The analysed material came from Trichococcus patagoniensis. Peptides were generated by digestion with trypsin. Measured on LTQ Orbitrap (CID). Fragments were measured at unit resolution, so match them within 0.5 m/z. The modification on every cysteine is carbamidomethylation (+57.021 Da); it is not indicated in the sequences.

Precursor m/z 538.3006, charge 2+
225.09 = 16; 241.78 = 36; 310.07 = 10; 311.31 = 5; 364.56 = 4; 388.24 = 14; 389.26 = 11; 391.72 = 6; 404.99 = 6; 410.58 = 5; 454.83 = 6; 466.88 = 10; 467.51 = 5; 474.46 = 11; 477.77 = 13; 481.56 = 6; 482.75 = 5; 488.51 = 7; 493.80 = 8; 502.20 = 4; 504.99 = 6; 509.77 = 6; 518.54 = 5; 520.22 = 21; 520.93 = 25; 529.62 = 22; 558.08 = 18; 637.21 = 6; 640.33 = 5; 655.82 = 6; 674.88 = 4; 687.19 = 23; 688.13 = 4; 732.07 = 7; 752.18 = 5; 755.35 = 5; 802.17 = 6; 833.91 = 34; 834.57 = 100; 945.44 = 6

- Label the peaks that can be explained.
  388.24 -> y3 +NVR; 687.19 -> y6 +EGI; 834.57 -> y7 +F; 481.56 -> y8²⁺ +Q; 241.78 -> b2 +LQ; 802.17 -> b7; 945.44 -> y8-NH3; 225.09 -> b2-NH3; 558.08 -> y5 or b5-NH3

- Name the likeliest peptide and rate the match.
  - LQFEGINVR: very strong, 99%

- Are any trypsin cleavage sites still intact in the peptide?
  None present.